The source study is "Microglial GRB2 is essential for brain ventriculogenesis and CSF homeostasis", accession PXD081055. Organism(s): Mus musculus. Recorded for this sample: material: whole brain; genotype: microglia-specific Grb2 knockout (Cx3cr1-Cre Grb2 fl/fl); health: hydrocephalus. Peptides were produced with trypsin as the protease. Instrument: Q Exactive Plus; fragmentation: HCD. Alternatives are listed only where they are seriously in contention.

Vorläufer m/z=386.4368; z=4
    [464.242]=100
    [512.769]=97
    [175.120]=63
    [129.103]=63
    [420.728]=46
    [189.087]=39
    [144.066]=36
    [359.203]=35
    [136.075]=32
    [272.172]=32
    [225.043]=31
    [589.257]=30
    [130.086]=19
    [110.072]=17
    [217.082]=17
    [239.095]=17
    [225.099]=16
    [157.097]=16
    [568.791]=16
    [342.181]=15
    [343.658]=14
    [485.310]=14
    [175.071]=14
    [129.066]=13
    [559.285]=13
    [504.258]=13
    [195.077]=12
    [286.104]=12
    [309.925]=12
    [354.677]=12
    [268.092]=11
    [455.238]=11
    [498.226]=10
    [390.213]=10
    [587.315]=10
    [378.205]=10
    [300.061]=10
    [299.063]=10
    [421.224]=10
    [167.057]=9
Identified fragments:
mz,ion
175.120,y1 +R
272.172,y2 +P
420.728,y7^2+
464.242,y8^2+ +S
512.769,y9^2+ +P
342.181,y9^3+
217.082,b2 +DT
455.238,y8-H2O^2+
504.258,y9-NH3^2+
286.104,b3-H2O
189.087,a2
175.071,SS internal
225.099,SH internal
110.072,imm. H
First choice: DTSSQPSSTSHRPR - high, 90%
Modifications: none; Molecular formula: C60H99N23O25; Precursor error: -0.1 ppm; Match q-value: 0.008; Protein: WD repeat and FYVE domain-containing protein 3 (Wdfy3, Q6VNB8); Neutral mass: 1541.718 Da; Residues whose order the peaks leave open: D1-T2, S3-Q5, S8-R12